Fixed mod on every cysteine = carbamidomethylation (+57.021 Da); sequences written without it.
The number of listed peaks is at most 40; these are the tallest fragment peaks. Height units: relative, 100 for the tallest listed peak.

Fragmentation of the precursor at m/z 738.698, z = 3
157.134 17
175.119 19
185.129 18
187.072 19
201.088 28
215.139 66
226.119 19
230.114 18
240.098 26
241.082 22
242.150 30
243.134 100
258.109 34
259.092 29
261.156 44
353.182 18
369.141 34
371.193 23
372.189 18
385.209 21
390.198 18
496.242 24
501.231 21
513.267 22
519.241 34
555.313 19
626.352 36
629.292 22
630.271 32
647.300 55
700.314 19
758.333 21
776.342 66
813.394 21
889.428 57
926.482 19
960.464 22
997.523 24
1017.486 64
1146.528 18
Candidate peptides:
1. IELQAALEEAEGALEQEENK, 70%
2. LELQAALEEAEGALEQEENK, 25%
Neutral mass: 2213.072 Da
Ion assignments for the first candidate:
ion	m/z
int AL-CO	157.134
int AL	185.129
int EG	187.072
int EA	201.088
a2	215.139
int EQ-CO	230.114
int EQ-H2O	240.098
int EE-H2O	241.082
int LQ	242.150
b2	243.134
int EQ	258.109
int EE	259.092
y2	261.156
int ELQ-H2O	353.182
int ELQ	371.193
y3-H2O	372.189
int AALE	385.209
y3	390.198
y4-H2O	501.231
y4	519.241
b5	555.313
b6	626.352
y5-H2O	629.292
y5-NH3	630.271
y5	647.300
y6-H2O	758.333
y6	776.342
y7	889.428
y8	960.464
b9	997.523
y9	1017.486
y10	1146.528

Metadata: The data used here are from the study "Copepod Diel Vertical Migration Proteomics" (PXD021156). Recorded for this sample: organism: Pleuromamma xiphias; material: whole body (single copepod); setting: open ocean, subtropical Atlantic, plankton tow. Protease: trypsin. MS instrument: Q Exactive | fragmentation: HCD.